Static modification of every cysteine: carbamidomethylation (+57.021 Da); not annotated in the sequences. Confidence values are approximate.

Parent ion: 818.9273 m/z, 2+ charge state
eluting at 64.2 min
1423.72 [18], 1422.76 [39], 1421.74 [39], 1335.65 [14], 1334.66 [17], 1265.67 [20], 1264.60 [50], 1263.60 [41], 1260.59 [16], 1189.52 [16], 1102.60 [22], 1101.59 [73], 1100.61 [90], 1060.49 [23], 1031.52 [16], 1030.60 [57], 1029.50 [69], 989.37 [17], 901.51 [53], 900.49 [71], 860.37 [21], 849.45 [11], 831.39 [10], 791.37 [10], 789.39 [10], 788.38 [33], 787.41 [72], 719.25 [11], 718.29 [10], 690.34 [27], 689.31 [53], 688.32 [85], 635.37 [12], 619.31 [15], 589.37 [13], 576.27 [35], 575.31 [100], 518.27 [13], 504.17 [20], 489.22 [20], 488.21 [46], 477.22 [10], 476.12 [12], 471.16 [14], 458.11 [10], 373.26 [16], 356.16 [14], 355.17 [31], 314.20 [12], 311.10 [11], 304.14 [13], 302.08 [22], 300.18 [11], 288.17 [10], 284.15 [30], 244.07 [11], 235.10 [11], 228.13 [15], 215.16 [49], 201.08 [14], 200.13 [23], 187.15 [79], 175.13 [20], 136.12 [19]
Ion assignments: y1 = 175.13 | y2 = 304.14 | y4 = 488.21 | y5 = 575.31 | y6 = 688.32 | y7 = 787.41 | y8 = 900.49 | y9 = 1029.50 | y10 = 1100.61 | y11 = 1263.60 | y12 = 1334.66 | y13 = 1421.74 | b2 = 215.16 | b3 = 302.08 | b4 = 373.26 | b8 = 849.45 | y4-NH3 = 471.16 | b3-H2O = 284.15 | b4-H2O = 355.17 | b5-H2O = 518.27 | b6-H2O = 589.37 | b7-H2O = 718.29 | b8-H2O = 831.39 | a2 = 187.15 | imm(Y) = 136.12 | y4 iso1 = 489.22 | y5 iso1 = 576.27 | y7 iso1 = 788.38 | y9 iso1 = 1030.60 | y10 iso1 = 1101.59 | y12 iso1 = 1335.65 | y13 iso1 = 1422.76
Likeliest peptide: TLSAYAELVISPSER selected as M+1 - 0.85; else none of these - 0.15
Chemical formula: C72H118N18O25
Monoisotopic mass: 1634.8516 Da
Explained intensity: 68%
Protein: Titin (TTN, Q8WZ42)
Position in protein: 14372-14386
Species: Homo sapiens

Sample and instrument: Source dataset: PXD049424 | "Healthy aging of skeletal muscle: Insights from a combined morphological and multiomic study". The sample originates from Homo sapiens. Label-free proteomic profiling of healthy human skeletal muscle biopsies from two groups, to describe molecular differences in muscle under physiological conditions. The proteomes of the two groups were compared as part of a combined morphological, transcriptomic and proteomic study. Conditions of this sample: material: skeletal muscle biopsy; clinical group: healthy (no neuromuscular disorder); extract: whole tissue protein lysate, tryptic digest. Digestion was done with trypsin. The instrument was Orbitrap Fusion Lumos, and the fragmentation method was HCD. The fragment scans are low resolution (about ±0.5 m/z).